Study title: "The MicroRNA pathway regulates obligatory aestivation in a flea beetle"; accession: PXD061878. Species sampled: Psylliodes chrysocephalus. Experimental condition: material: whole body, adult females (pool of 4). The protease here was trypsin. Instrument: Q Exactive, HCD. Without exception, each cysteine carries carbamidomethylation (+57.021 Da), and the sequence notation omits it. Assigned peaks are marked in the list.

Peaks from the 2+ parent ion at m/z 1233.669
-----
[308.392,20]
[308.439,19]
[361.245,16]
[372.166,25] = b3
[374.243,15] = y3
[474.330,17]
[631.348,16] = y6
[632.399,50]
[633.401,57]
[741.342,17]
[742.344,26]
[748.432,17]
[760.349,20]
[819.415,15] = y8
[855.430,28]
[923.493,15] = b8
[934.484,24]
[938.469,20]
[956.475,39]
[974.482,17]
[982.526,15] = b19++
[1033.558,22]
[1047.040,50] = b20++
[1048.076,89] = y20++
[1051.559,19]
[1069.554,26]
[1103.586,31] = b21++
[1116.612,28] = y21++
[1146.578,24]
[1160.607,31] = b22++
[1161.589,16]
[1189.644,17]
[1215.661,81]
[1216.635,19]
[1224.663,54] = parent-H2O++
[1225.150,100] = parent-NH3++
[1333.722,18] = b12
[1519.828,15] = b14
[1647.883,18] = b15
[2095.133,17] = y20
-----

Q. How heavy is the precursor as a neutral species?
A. A neutral mass of 2465.323 Da follows from (m/z − 1.00728) × 2.

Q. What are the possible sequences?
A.
- FSHPGLQRPLSISVQSTGAELNK: highly likely